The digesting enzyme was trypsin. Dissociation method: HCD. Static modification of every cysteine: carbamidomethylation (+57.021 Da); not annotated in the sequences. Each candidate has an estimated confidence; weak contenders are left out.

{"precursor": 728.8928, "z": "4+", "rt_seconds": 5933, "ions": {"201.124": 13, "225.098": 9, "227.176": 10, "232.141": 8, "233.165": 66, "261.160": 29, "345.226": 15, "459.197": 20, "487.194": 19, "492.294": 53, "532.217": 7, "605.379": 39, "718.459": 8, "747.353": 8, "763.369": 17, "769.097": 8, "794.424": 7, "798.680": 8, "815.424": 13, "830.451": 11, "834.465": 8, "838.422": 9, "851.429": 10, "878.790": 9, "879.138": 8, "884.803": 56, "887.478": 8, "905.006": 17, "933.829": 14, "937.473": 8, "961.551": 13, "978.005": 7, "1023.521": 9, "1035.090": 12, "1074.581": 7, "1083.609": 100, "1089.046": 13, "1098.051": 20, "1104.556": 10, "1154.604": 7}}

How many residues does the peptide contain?
Number of residues: 25.

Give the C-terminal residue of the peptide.
Arginine, symbol R.

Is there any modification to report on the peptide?
No, nothing to report.

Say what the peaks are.
1083.609: y(19)²⁺
233.165: a(2)
884.803: y(23)³⁺
492.294: y(4)
605.379: y(5)
261.160: b(2)
1098.051: b(19)²⁺
487.194: internal YADH
905.006: y(16)²⁺
345.226: y(3)
933.829: y(24)³⁺
1089.046: b(19)-H2O²⁺
961.551: y(17)²⁺
201.124: internal SL
1035.090: y(18)²⁺
830.451: y(22)³⁺
1104.556: b(9)
227.176: internal LL
718.459: y(6)
747.353: b(6)
232.141: y(2)
1154.604: b(20)²⁺

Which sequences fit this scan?
1. LFYADHPFIFLVRDTQSGSLLFIGR (very high, 99%)

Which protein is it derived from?
Serpin H1 (SERPINH1, P50454), residues 381 to 405.

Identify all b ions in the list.
b2, b6, b9, b19 and b20.

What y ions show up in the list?
y2, y3, y4, y5, y6, y16, y17, y18, y19, y22, y23 and y24.